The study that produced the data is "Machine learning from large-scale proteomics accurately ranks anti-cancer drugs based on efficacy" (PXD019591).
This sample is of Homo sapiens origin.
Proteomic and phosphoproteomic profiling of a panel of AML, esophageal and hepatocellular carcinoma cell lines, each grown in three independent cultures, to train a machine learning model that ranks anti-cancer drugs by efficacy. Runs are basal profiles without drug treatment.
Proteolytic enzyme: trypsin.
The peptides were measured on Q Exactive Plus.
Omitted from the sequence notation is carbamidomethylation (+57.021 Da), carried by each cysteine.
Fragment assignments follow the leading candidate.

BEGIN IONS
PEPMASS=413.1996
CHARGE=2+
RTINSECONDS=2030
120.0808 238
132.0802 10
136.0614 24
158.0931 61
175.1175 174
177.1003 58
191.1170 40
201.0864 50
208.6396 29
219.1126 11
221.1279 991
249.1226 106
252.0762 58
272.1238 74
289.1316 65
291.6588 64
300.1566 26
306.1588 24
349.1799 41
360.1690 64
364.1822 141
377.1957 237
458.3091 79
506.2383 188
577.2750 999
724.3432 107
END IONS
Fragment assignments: 175.12 y1 +R, 306.16 y2 +M, 377.20 y3 +A, 506.24 y4 +Q[Deamidated], 577.28 y5 +A, 724.34 y6 +F, 249.12 b2 +TF, 158.09 y1-NH3, 289.13 y2-NH3, 360.17 y3-NH3, 221.13 a2, 191.12 int(FA-CO), 201.09 int(AQ[Deamidated]), 219.11 int(FA), 272.12 int(AQ[Deamidated]A), 120.08 imm(F)
Top candidate: TFAQ[Deamidated]AMR
Est. probability: 0.99
Competing matches: n/a
PTMs: deamidation on Q4; Calculated mass: 824.3851 Da; Matched intensity: 87%; Order not fixed by the main ion series: none